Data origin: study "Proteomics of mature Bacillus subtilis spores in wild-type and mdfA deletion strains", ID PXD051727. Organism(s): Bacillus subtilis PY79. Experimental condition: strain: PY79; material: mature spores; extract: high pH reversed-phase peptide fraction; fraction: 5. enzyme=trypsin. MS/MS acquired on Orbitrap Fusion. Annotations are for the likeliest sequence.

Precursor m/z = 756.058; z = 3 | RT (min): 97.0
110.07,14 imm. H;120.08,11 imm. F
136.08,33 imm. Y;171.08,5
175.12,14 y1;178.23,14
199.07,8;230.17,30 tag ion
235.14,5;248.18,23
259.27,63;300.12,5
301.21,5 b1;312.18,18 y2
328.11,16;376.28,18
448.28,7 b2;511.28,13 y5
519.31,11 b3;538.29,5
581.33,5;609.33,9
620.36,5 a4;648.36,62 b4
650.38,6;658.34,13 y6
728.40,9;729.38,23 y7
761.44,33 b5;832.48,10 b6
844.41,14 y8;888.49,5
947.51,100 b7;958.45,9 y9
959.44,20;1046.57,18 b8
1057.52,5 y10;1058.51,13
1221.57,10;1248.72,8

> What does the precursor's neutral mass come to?
Applying (m/z − 1.00728) × 3 yields 2265.152 Da.

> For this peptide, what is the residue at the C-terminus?
Arginine [R].

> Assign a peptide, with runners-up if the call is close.
[TMT6plex]-AFAELADVYVNDAFGAAHR
Chance of being right: 90%

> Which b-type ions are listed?
b1, b2, b3, b4, b5, b6, b7 and b8.